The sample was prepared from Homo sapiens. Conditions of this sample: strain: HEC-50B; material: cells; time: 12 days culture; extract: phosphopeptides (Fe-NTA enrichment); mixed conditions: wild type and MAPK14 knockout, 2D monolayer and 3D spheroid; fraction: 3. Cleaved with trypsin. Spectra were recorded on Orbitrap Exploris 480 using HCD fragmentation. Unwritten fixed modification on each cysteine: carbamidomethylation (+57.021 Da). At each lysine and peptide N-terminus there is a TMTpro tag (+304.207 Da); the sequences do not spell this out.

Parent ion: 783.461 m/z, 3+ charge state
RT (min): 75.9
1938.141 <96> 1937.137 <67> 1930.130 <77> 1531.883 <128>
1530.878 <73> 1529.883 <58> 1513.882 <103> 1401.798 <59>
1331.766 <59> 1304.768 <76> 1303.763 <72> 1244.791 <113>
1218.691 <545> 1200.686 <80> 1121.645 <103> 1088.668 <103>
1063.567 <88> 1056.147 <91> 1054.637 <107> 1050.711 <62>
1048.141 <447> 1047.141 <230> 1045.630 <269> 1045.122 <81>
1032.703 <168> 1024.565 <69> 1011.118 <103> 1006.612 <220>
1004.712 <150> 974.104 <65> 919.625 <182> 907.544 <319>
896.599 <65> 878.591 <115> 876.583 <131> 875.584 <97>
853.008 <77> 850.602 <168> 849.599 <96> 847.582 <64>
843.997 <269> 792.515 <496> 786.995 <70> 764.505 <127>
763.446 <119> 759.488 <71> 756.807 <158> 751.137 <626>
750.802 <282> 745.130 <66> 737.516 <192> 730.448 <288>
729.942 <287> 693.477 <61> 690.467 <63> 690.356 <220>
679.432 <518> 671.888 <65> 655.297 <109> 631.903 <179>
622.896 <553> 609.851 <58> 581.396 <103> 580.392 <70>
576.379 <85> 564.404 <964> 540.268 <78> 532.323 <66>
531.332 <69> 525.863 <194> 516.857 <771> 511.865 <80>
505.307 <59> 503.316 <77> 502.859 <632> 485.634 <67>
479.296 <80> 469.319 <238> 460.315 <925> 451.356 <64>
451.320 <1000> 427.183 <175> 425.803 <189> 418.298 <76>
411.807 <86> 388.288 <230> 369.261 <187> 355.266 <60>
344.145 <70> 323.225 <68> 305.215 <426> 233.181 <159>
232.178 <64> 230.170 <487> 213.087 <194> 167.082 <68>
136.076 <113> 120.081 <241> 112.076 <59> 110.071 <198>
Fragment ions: y1 +K at 451.320; y2 +L at 564.404; y3 +D at 679.432; y4 +L at 792.515; y5 +D at 907.544; y6 +V at 1006.612; y7 +D at 1121.645; y8 +P at 1218.691; y8^2 at 609.851; y9 +I at 1331.766; b1 +K at 737.516; b1^2 at 369.261; b2 +I at 850.602; b2^2 at 425.803; b6^2 at 671.888; y8-H2O at 1200.686; y11-H3PO4 at 1513.882; b3-H3PO4 at 919.625; b3-H3PO4^2 at 460.315; b4-H3PO4 at 1032.703; b4-H3PO4^2 at 516.857; b6-H3PO4 at 1244.791; b6-H3PO4^2 at 622.896; b8-H3PO4^2 at 729.942; b10-H3PO4^2 at 843.997; p-H3PO4^3 at 750.802; PD internal at 213.087; DLD internal at 344.145; PDVD internal at 427.183; PDVDL internal at 540.268; PDVDLD internal at 655.297; whole tag at 305.215; b8-H3PO4^2+i at 730.448; p-H3PO4^3+i at 751.137
First choice: KIS[+79.9663]IPDVDLDLK
Assignment confidence: near certain
Mods: phosphorylation on S3
Molecular formula: C85[13C]21H182N17[15N]6O32P
Theoretical neutral mass: 2347.3586 Da
Share of listed intensity explained: 57%
Backbone bonds with an ion: 11 of 11
Precursor neutral mass: 2347.361 Da